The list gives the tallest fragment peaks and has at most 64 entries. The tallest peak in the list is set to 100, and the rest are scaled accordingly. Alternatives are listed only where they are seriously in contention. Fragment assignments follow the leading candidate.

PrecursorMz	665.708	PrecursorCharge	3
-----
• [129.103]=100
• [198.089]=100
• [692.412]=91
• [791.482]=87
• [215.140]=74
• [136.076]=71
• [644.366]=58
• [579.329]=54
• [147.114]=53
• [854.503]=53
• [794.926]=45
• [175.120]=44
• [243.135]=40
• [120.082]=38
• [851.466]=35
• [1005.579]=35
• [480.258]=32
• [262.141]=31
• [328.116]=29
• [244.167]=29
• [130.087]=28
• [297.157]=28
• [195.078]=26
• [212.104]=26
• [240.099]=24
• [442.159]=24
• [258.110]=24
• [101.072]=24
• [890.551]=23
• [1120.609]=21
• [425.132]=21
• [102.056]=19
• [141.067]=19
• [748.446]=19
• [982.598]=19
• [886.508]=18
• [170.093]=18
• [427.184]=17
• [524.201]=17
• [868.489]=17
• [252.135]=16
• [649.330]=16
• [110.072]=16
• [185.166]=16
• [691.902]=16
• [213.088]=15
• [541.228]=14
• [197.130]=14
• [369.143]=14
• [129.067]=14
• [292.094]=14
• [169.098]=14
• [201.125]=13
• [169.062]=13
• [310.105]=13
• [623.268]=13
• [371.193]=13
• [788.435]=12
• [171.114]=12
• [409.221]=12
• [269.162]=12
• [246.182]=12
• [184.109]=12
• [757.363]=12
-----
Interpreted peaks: y_1+ at 147.11; y_2+ at 262.14; y_6+ at 644.37; y_8+ at 854.50; y_9+ at 982.60; y_13++ at 691.90; y_14++ at 748.45; b_2+ at 243.14; b_3+ at 371.19; y_1-H2O+ at 129.10; y_1-NH3+ at 130.09; y_16-NH3++ at 868.49; a_2+ at 215.14; Imm-Q at 101.07; Imm-E at 102.06
Candidate: IEQELGTEIKPIPATIDK
Confidence: 0.99
Competing matches: none
Modifications: none | Formula: C89H151N21O30 | Backbone bonds with an ion: 9 of 17 | Protein match: ATP-dependent RNA helicase DHH1 (DHH1, Q5AAW3) | Protein's organism: Candida albicans
Likely also present: NPDDVVIVAAYR, 2+, precursor 666.35. Ions: y_1+ at 175.12; b_2+ at 212.10; y_3+ at 409.22; b_4+ at 442.16; y_4+ at 480.26; b_5+ at 541.23; y_5+ at 579.33; y_6+ at 692.41; y_7+ at 791.48; y_8+ at 890.55; y_9+ at 1005.58; y_10+ at 1120.61

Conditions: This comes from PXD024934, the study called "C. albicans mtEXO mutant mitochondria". Sample: Candida albicans. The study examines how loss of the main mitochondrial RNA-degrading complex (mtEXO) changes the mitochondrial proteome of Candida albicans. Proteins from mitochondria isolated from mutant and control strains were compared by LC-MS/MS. Conditions of this sample: material: isolated mitochondria; extract: FASP trypsin digest. The digest was prepared with trypsin. Note that the data were acquired on LTQ Orbitrap Elite with HCD fragmentation.